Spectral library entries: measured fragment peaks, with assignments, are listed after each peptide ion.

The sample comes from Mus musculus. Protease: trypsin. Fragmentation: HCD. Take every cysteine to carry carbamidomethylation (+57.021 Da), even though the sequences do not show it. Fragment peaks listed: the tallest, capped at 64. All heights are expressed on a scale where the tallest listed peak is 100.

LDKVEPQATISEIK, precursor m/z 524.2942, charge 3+
101.071 <23.46> <Q immonium>
102.055 <25.22> <E immonium>
104.053 <49.24>
110.072 <37.06>
115.087 <30.62>
120.081 <19.64>
129.102 <100.00> <y1-18>
130.086 <16.83> <y1-17>
135.122 <35.60>
136.076 <76.71>
147.113 <35.94> <y1>
155.081 <19.43>
157.097 <41.53>
165.054 <41.06>
169.134 <17.79>
173.092 <13.02>
175.119 <49.34>
182.081 <67.53>
183.113 <11.61>
183.149 <22.68>
185.092 <23.99>
185.165 <39.58>
187.144 <26.29>
197.128 <18.15>
199.108 <14.84>
200.139 <18.80>
201.069 <13.40>
201.123 <28.17> <a2>
213.160 <20.98>
215.139 <27.20>
217.081 <13.66>
226.118 <30.00>
226.155 <22.77>
227.102 <25.29>
229.064 <16.39>
229.118 <22.19> <b2>
244.129 <12.29>
244.165 <61.62>
246.090 <67.72>
251.151 <15.56>
260.196 <37.16> <y2>
283.128 <11.44>
305.558 <14.47>
350.205 <12.78>
408.255 <17.87>
418.204 <15.95>
452.782 <22.25>
454.301 <19.41>
456.280 <11.78> <b4>
476.271 <41.58> <y4>
506.756 <20.58>
531.288 <18.23>
585.325 <29.98> <b5>
589.354 <23.45> <y5>
602.325 <43.14>
660.368 <18.55>
689.357 <81.98>
690.412 <24.61>
699.396 <16.46>
761.440 <28.66> <y7>
773.455 <17.33>
802.442 <41.97>
862.535 <21.75>
916.481 <15.75>
Confidence in the match: 0.99

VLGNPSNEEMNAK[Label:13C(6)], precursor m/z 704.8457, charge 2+
113.938 <3.45>
127.051 <4.44>
129.102 <3.04>
135.123 <5.71> <y1-18>
136.106 <3.58> <y1-17>
141.102 <2.69>
153.133 <7.44> <y1>
155.045 <3.19>
157.098 <4.16> <internal-PS-28>
169.097 <7.01>
171.077 <3.62>
171.113 <4.19> <internal-LG>
172.072 <7.18> <internal-GN>
175.119 <8.74>
185.092 <6.01> <internal-PS>
185.165 <100.00> <a2>
213.160 <56.72> <b2>
224.170 <8.05> <y2>
226.119 <2.93>
240.134 <2.77>
257.161 <4.16>
265.155 <7.66>
270.181 <19.41> <b3>
271.140 <3.42>
285.156 <13.35> <internal-LGN>
299.135 <3.70> <internal-NPS>
303.177 <4.48>
305.575 <4.05>
321.187 <3.59> <y3-17>
338.213 <11.21> <y3>
339.202 <14.78>
356.229 <6.77> <a4>
384.224 <10.94> <b4>
428.178 <4.92> <internal-PSNE>
442.205 <5.96>
443.208 <6.72>
469.254 <15.81> <y4>
504.232 <5.31> <y9-18(2+)>
504.725 <3.89> <y9-17(2+)>
513.237 <44.65> <y9(2+)>
553.233 <3.92>
557.219 <6.57> <internal-PSNEE>
566.835 <2.91>
598.297 <12.14> <y5>
639.321 <3.75>
640.325 <8.10>
668.373 <6.09>
670.282 <2.90>
687.241 <4.89>
688.255 <3.58>
727.338 <7.84> <y6>
749.401 <2.92>
802.298 <3.00>
824.354 <2.92> <y7-17>
841.383 <14.79> <y7>
856.315 <2.79>
873.343 <4.70>
928.414 <17.28> <y8>
1007.455 <4.89> <y9-18>
1008.445 <8.46> <y9-17>
1025.467 <77.76> <y9>
1139.510 <3.82> <y10>
1196.531 <27.35> <y11>
1207.500 <3.01>
Confidence in the match: 0.99